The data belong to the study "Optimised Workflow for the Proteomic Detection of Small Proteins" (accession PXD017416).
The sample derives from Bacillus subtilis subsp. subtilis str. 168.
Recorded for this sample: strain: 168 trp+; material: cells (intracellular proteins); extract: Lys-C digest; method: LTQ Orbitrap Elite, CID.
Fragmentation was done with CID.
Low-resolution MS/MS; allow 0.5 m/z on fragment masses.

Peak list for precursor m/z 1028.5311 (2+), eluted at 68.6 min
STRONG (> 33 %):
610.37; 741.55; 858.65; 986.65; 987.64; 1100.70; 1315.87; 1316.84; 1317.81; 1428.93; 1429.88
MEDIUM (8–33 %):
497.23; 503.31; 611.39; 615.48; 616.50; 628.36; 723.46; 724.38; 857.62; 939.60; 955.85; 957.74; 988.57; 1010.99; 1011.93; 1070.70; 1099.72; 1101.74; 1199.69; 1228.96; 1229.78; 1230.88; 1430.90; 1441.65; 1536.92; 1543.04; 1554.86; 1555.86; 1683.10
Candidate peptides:
1) EGAEQIISEIQ(deam)NQLQNLK (70%)
2) EGAEQIISEIQNQ(deam)LQNLK (15%)
3) EGAEQIISEIQN(deam)QLQNLK (10%)
From protein: Transition state regulatory protein AbrB (abrB, P08874) | Taxon: Bacillus subtilis
Assignments for the leading candidate: y11 at 1315.87 | y8 at 986.65 | y12 at 1428.93 | b6-H2O at 610.37 | b7 at 741.55 | y9 at 1099.72 | y7 at 857.62 | b7-H2O at 723.46 | b11 at 1199.69 | b10 at 1070.70 | b6 at 628.36 | b14 at 1554.86 | b5-H2O at 497.23 | b9-H2O at 939.60 | y10 at 1228.96 | b14-H2O at 1536.92 | y5 at 615.48 | b14 isotope at 1555.86